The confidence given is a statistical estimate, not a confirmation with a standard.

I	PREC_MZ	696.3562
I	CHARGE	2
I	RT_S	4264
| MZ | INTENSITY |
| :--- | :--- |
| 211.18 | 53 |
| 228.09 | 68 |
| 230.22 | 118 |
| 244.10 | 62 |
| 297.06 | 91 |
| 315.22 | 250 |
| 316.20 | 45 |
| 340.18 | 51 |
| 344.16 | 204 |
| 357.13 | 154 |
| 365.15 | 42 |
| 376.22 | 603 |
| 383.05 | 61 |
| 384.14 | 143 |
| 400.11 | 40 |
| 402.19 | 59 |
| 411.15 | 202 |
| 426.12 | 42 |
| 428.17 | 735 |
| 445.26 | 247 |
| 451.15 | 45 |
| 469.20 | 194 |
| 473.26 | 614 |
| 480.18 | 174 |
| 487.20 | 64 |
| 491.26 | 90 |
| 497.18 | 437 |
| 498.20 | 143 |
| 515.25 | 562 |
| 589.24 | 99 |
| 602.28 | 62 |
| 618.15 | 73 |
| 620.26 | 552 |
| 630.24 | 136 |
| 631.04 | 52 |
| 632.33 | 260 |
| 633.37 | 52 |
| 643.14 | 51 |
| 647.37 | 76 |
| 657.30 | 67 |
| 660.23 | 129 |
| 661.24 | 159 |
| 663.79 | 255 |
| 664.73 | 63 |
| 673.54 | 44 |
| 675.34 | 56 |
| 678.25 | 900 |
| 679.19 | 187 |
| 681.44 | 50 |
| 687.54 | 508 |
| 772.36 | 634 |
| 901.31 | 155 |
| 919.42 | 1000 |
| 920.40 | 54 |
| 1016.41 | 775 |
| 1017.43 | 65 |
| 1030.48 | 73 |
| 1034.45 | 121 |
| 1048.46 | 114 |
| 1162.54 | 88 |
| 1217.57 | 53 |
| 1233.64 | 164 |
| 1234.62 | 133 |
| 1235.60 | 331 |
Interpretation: [+229.1629]-NEPSDEDK[+229.1629] (secure)
Mods: a TMT 6/10/11-plex tag on the N-terminus and a TMT 6/10/11-plex tag on K8 | Formula: C52[13C]8H96N12[15N]2O23 | Calculated monoisotopic mass: 1390.6982 Da | Mass error: -0.2 ppm | Bonds covered: 6 of 7 | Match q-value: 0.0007 | From protein: Heme-binding protein 2 (Hebp2, A6JPA3) | Position in protein: 196-203 | Taxon: Rattus norvegicus
Marked peaks:
ion	m/z
y1	376.22
y2	491.26
y3	620.26
y6	919.42
y7	1048.46
b1	344.16
b2	473.26
b4	657.30
b5	772.36
b6	901.31
b7	1016.41
y3-H2O	602.28
y7-H2O	1030.48
a2	445.26
parent-H2O++	687.54
y6 isotope	920.40
b7 isotope	1017.43

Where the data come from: The sample was prepared from Rattus norvegicus. Experimental condition: strain: Han Wistar (RjHan:WI); time: 12 weeks on diet; diet: CDAA and CSAA animals mixed in one TMT plex. Cleavage enzyme: trypsin. Mass spectrometer: Orbitrap Fusion Lumos. Fragmentation method: CID. Fragment masses are of low resolution, good to about 0.5 m/z.